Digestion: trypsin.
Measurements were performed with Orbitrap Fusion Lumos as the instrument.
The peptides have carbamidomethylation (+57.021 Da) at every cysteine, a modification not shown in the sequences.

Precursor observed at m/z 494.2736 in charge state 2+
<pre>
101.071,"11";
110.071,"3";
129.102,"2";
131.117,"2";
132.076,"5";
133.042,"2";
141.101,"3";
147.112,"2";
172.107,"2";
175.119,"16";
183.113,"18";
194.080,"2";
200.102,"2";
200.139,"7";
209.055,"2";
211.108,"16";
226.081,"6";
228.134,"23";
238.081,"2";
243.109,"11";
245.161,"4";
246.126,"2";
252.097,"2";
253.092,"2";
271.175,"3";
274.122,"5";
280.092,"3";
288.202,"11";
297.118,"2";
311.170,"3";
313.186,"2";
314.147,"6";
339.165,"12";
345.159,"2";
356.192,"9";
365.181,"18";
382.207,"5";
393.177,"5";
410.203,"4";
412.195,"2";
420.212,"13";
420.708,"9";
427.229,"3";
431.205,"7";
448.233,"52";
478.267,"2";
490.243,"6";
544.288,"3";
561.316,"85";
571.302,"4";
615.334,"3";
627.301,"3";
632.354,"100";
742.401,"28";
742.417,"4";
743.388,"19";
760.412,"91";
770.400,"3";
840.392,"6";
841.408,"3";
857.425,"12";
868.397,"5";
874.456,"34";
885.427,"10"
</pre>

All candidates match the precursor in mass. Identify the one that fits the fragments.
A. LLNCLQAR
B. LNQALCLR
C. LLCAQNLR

B.

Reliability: high, 99%
What each peak is: immonium Q = 101.071; immonium C(cam) = 133.042; internal QA-CO = 172.107; y1 = 175.119; internal QA = 200.102; a2 = 200.139; b2-NH3 = 211.108; b2 = 228.134; internal NQ = 243.109; internal LC-CO = 246.126; y2-NH3 = 271.175; internal LC = 274.122; y2 = 288.202; internal QAL = 313.186; internal NQA = 314.147; b3-NH3 = 339.165; internal ALC = 345.159; b3 = 356.192; b4-NH3 = 410.203; b4 = 427.229; y3-NH3 = 431.205; y3 = 448.233; y4-NH3 = 544.288; y4 = 561.316; y5 = 632.354; y6-NH3 = 743.388; y6 = 760.412; y7-NH3 = 857.425; y7 = 874.456